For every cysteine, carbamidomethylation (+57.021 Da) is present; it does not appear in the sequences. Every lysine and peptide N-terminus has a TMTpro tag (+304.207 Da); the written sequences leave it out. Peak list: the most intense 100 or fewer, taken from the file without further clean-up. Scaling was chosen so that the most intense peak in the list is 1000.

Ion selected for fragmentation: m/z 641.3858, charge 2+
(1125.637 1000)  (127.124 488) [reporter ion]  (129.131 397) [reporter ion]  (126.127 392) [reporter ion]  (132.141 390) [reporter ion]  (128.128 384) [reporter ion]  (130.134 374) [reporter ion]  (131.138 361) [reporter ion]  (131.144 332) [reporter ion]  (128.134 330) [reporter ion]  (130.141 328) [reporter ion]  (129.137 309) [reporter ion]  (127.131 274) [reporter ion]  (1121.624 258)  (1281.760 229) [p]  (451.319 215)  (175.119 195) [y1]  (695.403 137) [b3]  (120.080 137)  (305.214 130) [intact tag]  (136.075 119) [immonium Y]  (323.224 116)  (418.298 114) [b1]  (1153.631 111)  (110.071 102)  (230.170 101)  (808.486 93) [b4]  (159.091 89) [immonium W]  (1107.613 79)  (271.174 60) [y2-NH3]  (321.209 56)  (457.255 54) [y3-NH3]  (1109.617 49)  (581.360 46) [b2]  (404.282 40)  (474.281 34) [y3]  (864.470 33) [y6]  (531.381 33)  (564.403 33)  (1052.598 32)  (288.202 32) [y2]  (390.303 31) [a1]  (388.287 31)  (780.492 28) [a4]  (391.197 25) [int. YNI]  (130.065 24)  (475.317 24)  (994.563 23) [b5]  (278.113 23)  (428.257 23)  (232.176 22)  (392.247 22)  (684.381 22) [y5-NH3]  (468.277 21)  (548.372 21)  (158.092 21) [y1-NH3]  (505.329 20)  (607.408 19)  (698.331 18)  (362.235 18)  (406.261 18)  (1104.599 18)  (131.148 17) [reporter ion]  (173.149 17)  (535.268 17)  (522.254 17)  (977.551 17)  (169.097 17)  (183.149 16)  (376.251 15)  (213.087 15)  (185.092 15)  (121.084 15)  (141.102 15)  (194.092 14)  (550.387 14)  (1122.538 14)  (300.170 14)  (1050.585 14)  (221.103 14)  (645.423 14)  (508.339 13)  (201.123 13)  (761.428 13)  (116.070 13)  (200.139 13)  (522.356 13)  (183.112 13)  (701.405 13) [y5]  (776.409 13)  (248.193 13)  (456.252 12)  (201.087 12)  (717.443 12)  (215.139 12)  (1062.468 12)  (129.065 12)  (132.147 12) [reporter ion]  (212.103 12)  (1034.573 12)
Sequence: LYNIWIR (99%)
Mods: only the fixed ones
Chemical formula: C56[13C]7H97N13[15N]2O13
Precursor error: +0.4 ppm
Share of listed intensity explained: 65%
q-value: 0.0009
Measured neutral mass: 1280.757 Da

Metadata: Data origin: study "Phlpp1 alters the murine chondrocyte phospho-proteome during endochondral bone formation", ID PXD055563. The material is from Mus musculus. Conditions of this sample: material: chondrocytes; extract: total protein (unenriched); fraction: 12. Proteolytic enzyme: trypsin. Source instrument: Orbitrap Fusion Lumos.